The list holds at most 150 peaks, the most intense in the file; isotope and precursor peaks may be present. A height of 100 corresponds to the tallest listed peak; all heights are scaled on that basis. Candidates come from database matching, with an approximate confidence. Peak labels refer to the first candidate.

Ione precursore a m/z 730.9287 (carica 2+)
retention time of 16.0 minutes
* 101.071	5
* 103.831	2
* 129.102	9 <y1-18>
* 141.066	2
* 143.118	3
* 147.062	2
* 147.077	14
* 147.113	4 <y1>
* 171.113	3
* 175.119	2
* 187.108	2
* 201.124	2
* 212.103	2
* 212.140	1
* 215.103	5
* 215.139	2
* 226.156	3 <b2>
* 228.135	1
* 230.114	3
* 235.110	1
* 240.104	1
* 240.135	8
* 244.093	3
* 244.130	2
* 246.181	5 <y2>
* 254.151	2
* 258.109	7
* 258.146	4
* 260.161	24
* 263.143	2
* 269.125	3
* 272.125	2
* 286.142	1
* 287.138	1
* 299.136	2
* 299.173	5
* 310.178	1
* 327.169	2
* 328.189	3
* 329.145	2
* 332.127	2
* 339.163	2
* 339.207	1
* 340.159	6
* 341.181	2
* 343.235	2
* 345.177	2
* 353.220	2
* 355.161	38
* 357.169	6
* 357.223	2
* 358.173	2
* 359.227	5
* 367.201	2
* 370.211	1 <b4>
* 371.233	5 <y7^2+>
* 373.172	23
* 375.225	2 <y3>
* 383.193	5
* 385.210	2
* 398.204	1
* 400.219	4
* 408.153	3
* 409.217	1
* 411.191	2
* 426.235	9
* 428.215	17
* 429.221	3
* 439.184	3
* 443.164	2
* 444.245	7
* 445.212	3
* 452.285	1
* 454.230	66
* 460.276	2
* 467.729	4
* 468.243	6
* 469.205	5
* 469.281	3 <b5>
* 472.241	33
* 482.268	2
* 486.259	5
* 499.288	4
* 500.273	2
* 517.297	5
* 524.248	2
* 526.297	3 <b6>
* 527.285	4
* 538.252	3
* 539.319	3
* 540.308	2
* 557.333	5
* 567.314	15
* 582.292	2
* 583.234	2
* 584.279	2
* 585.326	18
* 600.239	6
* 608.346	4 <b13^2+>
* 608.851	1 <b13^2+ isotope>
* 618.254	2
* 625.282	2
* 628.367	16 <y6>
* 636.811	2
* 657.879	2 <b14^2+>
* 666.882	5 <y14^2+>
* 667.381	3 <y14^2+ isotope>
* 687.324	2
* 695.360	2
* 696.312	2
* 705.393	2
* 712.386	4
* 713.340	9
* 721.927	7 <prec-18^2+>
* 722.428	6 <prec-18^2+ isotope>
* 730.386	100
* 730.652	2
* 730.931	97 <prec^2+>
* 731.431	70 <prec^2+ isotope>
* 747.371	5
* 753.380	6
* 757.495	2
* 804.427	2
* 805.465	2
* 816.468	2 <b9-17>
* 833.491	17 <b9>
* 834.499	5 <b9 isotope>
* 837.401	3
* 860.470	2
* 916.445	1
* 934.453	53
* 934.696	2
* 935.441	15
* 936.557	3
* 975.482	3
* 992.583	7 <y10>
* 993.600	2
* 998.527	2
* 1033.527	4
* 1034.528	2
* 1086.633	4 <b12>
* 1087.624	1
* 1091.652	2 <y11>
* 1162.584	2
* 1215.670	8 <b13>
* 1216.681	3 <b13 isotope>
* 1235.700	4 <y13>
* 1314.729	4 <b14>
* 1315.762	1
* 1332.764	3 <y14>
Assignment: KPGSVGPPIPGVEVK (prob. 0.99)
Chemical formula: C67H113N17O19; Calculated monoisotopic mass: 1459.8399 Da; Error: +2.0 ppm; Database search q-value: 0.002; From protein: Long-chain acyl-CoA synthetase (SAMN02745219_00613, A0A1M6CA25); Precursor neutral mass: 1459.843 Da

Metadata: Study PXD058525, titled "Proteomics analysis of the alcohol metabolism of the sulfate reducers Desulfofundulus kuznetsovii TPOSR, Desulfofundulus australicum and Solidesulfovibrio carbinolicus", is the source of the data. Sample conditions: organism: Desulfofundulus kuznetsovii; strain: TPOSR; material: cells; genotype: wild type; treatment: electron donor: lactate (control); dose: 20 mM; time: mid-exponential phase; setting: 55 °C. Proteolysis was carried out with trypsin. The instrument in this experiment was Orbitrap Exploris 480; ions were fragmented by HCD.